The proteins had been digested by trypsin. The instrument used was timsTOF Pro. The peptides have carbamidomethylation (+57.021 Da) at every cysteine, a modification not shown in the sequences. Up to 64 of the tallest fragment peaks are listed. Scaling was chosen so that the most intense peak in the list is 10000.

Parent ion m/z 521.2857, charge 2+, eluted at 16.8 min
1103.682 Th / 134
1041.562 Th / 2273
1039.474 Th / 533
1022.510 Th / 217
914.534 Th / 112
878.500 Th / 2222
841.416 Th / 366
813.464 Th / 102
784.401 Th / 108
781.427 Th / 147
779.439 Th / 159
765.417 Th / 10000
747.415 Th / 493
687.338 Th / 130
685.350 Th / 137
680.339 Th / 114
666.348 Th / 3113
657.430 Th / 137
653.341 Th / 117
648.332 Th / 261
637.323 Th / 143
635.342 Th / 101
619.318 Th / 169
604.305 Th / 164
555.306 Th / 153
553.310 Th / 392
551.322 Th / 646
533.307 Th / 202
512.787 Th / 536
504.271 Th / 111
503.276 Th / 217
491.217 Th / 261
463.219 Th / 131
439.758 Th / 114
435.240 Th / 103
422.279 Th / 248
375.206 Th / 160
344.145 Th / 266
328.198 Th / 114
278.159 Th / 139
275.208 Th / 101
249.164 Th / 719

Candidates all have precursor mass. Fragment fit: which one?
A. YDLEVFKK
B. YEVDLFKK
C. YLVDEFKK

YLVDEFKK, labeled C. Counting the matched b and y ions gives 4 for A, 4 for B and 7 for C.

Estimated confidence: 99%
Peak annotations: y6 = 765.417; y5 = 666.348; precursor = 1041.562; y7 = 878.500; a2 = 249.164; y4 = 551.322; y6-H2O = 747.415; internal VDE = 344.145; y5-H2O = 648.332; internal VDEF = 491.217; y3 = 422.279; y4-H2O = 533.307; y7^2+ = 439.758; y2 = 275.208